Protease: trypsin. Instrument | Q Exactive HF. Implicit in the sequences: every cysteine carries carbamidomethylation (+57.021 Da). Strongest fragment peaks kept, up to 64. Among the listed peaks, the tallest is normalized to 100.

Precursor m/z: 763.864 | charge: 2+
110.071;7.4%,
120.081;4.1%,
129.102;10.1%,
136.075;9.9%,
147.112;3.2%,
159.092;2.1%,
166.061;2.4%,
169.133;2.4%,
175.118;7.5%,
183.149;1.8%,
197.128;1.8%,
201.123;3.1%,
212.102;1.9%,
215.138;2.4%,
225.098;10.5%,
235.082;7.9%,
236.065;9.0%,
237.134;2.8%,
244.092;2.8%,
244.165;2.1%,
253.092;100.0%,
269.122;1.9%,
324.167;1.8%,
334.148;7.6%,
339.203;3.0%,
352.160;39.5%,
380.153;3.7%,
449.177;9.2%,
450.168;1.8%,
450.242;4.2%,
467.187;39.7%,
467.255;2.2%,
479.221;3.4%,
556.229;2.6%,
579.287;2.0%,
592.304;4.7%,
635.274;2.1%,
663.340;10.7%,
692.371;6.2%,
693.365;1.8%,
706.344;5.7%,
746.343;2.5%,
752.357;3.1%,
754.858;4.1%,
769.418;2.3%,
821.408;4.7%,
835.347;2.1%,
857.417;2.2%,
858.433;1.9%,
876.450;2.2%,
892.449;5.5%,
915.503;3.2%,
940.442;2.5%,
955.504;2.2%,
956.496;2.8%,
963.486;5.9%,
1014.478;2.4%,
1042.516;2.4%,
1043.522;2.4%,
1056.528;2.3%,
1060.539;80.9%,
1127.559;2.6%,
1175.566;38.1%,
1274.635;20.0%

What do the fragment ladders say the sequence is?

A neutral mass of 1525.713 Da follows from the precursor at m/z 763.864 with charge 2+.

y series, C-terminal residue first, counted from water plus a proton (19.018):
y1 175.118: +156.100 = R
y3 450.242: +275.124 = a gap consistent with F + Q, or K + M(+15.99)
y4 579.287: +129.045 = E
y5 692.371: +113.084 = L/I
y6 821.408: +129.037 = E
y7 892.449: +71.041 = A
y8 963.486: +71.037 = A
y9 1060.539: +97.053 = P
y10 1175.566: +115.027 = D
y11 1274.635: +99.069 = V
Last y ion to whole peptide (MH+): 252.09 = a gap consistent with D + H

The b ions, taken from the N-terminus, build up from a proton (1.007):
b2 253.092: +252.085 = a gap consistent with D + H
b3 352.160: +99.068 = V
b4 467.187: +115.027 = D
b6 635.274: +168.087 = a gap consistent with A + P
b8 835.347: +200.073 = a gap consistent with A + E

These singly charged ions give only part of the sequence: [252.085]VDPAAELE[275.124]R. Mass does not tell L from I, so L stands for either.

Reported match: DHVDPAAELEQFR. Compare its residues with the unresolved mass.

252.085: DH, 252.086 by calculation
275.124: QF, 275.127 by calculation
The peptide's calculated mass is 1525.716 Da.

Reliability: very strong
Marked peaks:
- 175.12: y1 +R
- 450.24: y3 +QF
- 579.29: y4 +E
- 692.37: y5 +L
- 821.41: y6 +E
- 892.45: y7 +A
- 963.49: y8 +A
- 1060.54: y9 +P
- 1175.57: y10 +D
- 1274.64: y11 +V
- 706.34: y12^2+ +H
- 253.09: b2 +DH
- 352.16: b3 +V
- 467.19: b4 +D
- 635.27: b6 +PA
- 835.35: b8 +AE
- 1043.52: y9-17
- 235.08: b2-18
- 334.15: b3-18
- 449.18: b4-18
- 225.10: a2
- 324.17: a3
- 754.86: prec-18^2+
- 237.13: HV internal
- 110.07: H immonium
- 120.08: F immonium